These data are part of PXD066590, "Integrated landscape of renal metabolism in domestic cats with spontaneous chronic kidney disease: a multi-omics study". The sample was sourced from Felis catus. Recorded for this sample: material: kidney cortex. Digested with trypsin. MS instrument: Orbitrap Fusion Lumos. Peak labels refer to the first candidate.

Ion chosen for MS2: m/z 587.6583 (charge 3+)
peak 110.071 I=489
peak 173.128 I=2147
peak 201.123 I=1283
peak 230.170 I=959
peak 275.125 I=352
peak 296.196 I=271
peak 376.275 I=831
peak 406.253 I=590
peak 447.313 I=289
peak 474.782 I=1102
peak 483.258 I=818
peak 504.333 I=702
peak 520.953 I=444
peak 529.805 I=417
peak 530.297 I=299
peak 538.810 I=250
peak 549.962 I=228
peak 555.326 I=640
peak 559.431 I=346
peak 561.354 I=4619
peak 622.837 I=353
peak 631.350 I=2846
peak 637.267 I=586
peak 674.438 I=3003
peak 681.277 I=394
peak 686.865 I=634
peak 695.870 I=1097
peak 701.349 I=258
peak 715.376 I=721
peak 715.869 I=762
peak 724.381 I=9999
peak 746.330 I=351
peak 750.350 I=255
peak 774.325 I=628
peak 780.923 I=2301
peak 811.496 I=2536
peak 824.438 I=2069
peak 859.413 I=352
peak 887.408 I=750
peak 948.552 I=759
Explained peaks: 376.275 = y1 | 447.313 = y2 | 504.333 = y3 | 561.354 = y4 | 674.438 = y5 | 811.496 = y6 | 406.253 = y6 2+ | 948.552 = y7 | 474.782 = y7 2+ | 538.810 = y8 2+ | 631.350 = y10 2+ | 695.870 = y11 2+ | 724.381 = y12 2+ | 483.258 = y12 3+ | 780.923 = y13 2+ | 520.953 = y13 3+ | 824.438 = y14 2+ | 549.962 = y14 3+ | 201.123 = b2 | 530.297 = y8-NH3 2+ | 622.837 = y10-NH3 2+ | 686.865 = y11-H2O 2+ | 715.376 = y12-H2O 2+ | 715.869 = y12-NH3 2+ | 296.196 = b3-H2O | 173.128 = a2 | 275.125 = int HH | 110.071 = imm. H | 230.170 = tag ion
Ranking:
1. LSIGEGQQHHLGGAK(+229.16) | confident
Precursor mass error: -0.1 ppm
Matched intensity: 90%
Bond coverage: 13 of 14
Protein match: Fibrinogen C-terminal domain-containing protein (FGG, A0ABI7YZQ5)
Location: 429-443
Precursor neutral mass: 1759.953 Da
Residues the ladder does not order: G6-Q7